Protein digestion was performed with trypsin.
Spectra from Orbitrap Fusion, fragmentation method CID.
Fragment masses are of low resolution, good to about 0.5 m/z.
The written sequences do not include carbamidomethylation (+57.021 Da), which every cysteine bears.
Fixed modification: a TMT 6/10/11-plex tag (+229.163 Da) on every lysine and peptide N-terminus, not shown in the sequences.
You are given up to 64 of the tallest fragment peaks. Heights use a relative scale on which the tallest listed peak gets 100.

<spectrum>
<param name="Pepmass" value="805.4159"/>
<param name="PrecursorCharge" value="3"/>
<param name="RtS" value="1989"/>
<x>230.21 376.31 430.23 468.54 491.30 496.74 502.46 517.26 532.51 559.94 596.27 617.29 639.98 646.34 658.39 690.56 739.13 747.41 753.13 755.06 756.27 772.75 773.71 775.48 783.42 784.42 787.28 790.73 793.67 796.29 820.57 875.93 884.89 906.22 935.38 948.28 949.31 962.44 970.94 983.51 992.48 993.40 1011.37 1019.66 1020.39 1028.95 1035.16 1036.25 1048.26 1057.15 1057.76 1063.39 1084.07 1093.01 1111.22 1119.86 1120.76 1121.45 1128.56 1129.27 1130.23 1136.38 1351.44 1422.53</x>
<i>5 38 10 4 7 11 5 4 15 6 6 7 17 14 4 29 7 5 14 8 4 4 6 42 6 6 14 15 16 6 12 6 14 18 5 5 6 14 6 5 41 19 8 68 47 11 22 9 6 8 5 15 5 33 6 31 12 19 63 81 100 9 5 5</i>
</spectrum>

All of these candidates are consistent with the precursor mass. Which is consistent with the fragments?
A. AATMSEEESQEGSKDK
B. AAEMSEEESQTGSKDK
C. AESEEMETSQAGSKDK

Answer: C, AESEEMETSQAGSKDK.

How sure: 99%
Fragment ions: 376.31 -> y_1, 491.30 -> y_2, 935.38 -> y_4, 992.48 -> y_5, 496.74 -> y_5^2, 1063.39 -> y_6, 532.51 -> y_6^2, 596.27 -> y_7^2, 639.98 -> y_8^2, 690.56 -> y_9^2, 755.06 -> y_10^2, 820.57 -> y_11^2, 884.89 -> y_12^2, 949.31 -> y_13^2, 1057.76 -> y_15^2, 430.23 -> b_2, 517.26 -> b_3, 646.34 -> b_4, 906.22 -> b_6, 1035.16 -> b_7, 1136.38 -> b_8, 1351.44 -> b_10, 1422.53 -> b_11, 962.44 -> b_14^2, 1019.66 -> b_15^2, 875.93 -> y_12-18^2, 993.40 -> y_5 13C, 1036.25 -> b_7 13C